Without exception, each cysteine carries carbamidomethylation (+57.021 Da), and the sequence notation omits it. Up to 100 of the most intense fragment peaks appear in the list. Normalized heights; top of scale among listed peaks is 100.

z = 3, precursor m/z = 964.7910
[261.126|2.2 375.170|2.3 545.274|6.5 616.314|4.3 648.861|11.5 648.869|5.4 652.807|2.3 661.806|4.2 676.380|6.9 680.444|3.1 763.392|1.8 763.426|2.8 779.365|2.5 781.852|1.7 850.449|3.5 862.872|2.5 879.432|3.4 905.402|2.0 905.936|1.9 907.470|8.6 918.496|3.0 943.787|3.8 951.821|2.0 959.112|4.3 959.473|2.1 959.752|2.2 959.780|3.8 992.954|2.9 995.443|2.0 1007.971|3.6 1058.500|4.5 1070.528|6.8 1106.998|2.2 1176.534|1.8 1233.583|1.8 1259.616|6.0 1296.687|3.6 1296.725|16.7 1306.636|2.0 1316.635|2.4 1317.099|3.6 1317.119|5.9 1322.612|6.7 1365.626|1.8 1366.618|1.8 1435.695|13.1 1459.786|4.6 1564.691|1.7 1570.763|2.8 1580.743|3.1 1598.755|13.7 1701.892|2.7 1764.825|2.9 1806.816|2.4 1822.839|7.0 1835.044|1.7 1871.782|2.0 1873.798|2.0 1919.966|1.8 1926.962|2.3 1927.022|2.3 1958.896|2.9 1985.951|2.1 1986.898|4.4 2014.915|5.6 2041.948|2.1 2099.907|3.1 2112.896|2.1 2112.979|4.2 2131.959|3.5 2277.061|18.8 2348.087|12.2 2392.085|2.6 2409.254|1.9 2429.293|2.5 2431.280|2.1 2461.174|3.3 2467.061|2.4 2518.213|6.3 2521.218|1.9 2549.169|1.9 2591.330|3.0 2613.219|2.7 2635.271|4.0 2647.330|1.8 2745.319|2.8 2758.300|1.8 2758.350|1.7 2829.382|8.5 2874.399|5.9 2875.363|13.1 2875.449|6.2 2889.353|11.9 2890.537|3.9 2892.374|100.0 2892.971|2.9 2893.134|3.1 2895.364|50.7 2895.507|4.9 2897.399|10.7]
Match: M(+15.99)LNGLAYVSYHTNDNLYGSSPYGALR
Match confidence: very high, 99%
Lower-ranked matches: none in contention
Calculated mass: 2891.3548 Da
Precursor mass error: -1.3 ppm
Matched intensity: 39%
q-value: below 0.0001
Observed mass: 2891.351 Da
Stretches of unproven order: S9-Y10, H11-L16, P21-R26
Ion assignments: 261.126 is b2 | 375.170 is b3 | 545.274 is b5 | 616.314 is b6 | 676.380 is y6 | 779.365 is b7 | 850.449 is y8 | 907.470 is y9 | 959.112 is prec-NH3 3+ | 1007.971 is y18 2+ | 1070.528 is y10 | 1259.616 is y23 2+ | 1316.635 is y24 2+ | 1764.825 is y16 | 1822.839 is b16 | 2014.915 is y18 | 2112.896 is b19-NH3 | 2277.061 is y20 | 2348.087 is y21 | 2461.174 is y22 | 2518.213 is y23 | 2745.319 is y25 | 2892.374 is prec

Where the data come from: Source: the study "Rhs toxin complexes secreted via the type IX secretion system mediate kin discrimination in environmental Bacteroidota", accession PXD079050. organism=Chryseobacterium nematophagum. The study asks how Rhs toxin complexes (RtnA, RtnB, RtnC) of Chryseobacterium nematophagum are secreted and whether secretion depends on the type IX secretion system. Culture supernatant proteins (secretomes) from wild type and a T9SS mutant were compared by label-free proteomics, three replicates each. The sample: material: culture supernatant (secreted proteins); genotype: wild type; time: overnight culture; extract: TCA precipitation. Proteolysis was carried out with trypsin. The peptides were measured on timsTOF HT.